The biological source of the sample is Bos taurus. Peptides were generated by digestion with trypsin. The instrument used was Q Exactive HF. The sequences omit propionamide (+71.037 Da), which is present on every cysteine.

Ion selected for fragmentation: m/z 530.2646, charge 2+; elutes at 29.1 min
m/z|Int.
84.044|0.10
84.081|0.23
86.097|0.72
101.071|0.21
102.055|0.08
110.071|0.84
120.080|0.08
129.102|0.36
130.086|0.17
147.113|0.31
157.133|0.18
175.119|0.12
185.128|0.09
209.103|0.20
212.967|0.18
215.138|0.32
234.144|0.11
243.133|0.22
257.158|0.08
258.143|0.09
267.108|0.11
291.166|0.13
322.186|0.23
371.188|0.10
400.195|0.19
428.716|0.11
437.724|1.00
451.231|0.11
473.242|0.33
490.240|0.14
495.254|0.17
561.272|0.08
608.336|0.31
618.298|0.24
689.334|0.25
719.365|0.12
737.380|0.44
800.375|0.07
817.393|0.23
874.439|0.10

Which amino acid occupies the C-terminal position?
Arginine, symbol R.

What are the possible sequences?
{"LEQAGAWER": "99%"}

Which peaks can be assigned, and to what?
175.119 -> y1 | 490.240 -> y3 | 561.272 -> y4 | 618.298 -> y5 | 689.334 -> y6 | 817.393 -> y7 | 243.133 -> b2 | 371.188 -> b3 | 400.195 -> y7-H2O++ | 215.138 -> a2 | 84.044 -> Imm-E-H2O | 86.097 -> Imm-L/I | 101.071 -> Imm-Q | 102.055 -> Imm-E

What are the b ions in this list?
b2 and b3.

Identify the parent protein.
Methyltransferase like 27 (METTL27, A0A3Q1LLI2), residues 198 to 206.

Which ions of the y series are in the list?
y1, y3, y4, y5, y6 and y7.